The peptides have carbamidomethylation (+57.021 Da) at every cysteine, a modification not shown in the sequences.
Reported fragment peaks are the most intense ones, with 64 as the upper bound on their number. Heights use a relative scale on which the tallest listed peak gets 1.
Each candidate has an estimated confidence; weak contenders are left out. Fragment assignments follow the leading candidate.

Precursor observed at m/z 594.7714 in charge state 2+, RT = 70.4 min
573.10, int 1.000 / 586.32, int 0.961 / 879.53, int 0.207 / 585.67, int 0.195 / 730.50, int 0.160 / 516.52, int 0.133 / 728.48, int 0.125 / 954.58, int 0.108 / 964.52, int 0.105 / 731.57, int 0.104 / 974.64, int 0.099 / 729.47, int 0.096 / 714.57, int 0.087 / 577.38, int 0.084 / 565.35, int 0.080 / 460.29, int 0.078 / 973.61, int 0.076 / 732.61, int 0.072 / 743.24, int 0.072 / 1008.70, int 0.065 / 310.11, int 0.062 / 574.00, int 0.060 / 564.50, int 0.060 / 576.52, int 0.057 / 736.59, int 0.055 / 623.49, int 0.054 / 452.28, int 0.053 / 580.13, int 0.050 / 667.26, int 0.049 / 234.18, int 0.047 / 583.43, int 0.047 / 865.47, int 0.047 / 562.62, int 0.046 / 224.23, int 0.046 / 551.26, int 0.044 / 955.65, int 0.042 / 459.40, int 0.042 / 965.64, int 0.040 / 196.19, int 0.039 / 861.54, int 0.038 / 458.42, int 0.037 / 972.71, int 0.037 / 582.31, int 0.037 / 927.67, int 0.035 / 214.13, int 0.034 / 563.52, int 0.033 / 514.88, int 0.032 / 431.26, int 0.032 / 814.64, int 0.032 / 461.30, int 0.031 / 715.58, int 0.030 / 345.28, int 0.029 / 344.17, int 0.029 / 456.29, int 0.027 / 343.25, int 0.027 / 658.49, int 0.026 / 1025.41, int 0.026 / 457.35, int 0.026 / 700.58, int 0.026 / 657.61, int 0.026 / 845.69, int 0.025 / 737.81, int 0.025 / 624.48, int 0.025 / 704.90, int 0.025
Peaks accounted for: none made
Rank 1: unassigned

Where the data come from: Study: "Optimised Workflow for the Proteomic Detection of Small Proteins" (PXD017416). Organism: Bacillus subtilis subsp. subtilis str. 168. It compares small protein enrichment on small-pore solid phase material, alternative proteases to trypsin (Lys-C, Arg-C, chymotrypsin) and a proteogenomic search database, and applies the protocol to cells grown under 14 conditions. Digest: trypsin. Fragmentation = CID. Fragment m/z values are accurate only to about 0.5.